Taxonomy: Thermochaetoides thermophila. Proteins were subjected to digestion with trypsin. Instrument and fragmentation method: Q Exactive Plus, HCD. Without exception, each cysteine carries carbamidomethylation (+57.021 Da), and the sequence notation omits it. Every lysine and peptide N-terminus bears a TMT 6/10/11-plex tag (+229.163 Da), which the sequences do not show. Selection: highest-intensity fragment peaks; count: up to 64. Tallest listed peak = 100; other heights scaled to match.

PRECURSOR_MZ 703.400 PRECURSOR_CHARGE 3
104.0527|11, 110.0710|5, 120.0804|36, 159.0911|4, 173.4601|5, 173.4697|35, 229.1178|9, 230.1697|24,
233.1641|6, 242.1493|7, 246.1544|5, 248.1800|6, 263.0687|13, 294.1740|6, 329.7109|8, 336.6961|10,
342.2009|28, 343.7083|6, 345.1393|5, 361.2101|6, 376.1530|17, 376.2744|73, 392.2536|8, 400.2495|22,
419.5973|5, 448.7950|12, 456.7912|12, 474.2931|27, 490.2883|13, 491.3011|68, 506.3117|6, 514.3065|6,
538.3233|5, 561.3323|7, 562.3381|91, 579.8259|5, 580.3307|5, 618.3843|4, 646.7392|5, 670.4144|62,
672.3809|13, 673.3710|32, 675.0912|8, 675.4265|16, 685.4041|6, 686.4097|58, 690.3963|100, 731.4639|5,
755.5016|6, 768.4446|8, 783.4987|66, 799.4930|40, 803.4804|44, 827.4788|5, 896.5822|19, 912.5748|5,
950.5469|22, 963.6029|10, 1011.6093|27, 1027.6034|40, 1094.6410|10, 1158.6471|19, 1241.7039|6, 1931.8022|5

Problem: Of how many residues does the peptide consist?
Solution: The peptide is 14 residues long.

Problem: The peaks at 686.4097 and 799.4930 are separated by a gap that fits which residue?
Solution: The distance between the peaks is 113.0833, which fits the residue mass of leucine or isoleucine (L/I), 113.0841.

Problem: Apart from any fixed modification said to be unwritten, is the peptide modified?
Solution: Yes, this peptide carries oxidation on M1.

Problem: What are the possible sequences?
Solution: {"M(ox)LPVILDMFLQADK": "very likely"}

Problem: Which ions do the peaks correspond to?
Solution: y4 at 690.3963, y3 at 562.3381, y1 at 376.2744, y2 at 491.3011, b4 at 686.4097, y5 at 803.4804, b7 at 1027.6034, b5 at 799.4930, immonium F at 120.0804, y4-17 at 673.3710, ILD internal at 342.2009, intact tag at 230.1697, y6 at 950.5469, b8 at 1158.6471, y4-18 at 672.3809, b2 at 490.2883, immonium M at 104.0527, y4-18(2+) at 336.6961, b7-64 at 963.6029, b8-64 at 1094.6410, LD internal at 229.1178, LQ internal at 242.1493, PVILD internal at 538.3233, y2(2+) at 246.1544, b6 at 912.5748

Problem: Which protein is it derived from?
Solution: Uncharacterized protein (CTHT_0069900, G0SHG1, Chaetomium thermophilum), residues 168 to 181.

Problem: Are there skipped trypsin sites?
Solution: No missed sites.

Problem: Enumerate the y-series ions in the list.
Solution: y1, y2, y3, y4, y5 and y6.